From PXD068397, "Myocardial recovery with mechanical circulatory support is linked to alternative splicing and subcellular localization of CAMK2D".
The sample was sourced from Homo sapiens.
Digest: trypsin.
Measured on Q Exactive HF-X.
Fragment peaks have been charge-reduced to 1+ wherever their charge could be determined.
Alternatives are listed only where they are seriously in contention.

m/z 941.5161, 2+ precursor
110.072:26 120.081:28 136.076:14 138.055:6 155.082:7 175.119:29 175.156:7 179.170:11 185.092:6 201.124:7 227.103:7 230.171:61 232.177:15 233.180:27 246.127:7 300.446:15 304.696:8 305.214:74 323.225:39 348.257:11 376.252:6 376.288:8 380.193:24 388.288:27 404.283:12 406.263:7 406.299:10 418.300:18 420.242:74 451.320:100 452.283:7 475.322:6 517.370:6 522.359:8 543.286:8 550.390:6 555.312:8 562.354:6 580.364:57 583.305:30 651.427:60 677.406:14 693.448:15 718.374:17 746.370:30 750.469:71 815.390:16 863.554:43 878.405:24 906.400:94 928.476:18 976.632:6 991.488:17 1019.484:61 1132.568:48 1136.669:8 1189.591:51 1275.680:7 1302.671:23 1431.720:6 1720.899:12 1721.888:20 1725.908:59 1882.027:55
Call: [+304.2071]-DYYC[+57.0215]ILGIEK[+304.2071]
Confidence: confident, 99%
Modified residues: a TMTpro tag on the N-terminus, carbamidomethylation on C4 and a TMTpro tag on K10
Formula: C74[13C]14H138N14[15N]4O24S
Monoisotopic mass: 1881.0203 Da
Error: -1.4 ppm
From protein: DnaJ homolog subfamily B member 4 (DNAJB4, Q9UDY4)
Taxon: Homo sapiens
Precursor neutral mass: 1881.018 Da
Assignments:
451.320 y1
580.364 y2
693.448 y3
750.469 y4
863.554 y5
976.632 y6
1136.669 y7
420.242 b1
583.305 b2
746.370 b3
906.400 b4
1019.484 b5
1132.568 b6
1189.591 b7
1302.671 b8
1431.720 b9
562.354 y2-H2O
555.312 a2
718.374 a3
878.405 a4
991.488 a5
1882.027 parent
136.076 immonium Y
305.214 tag ion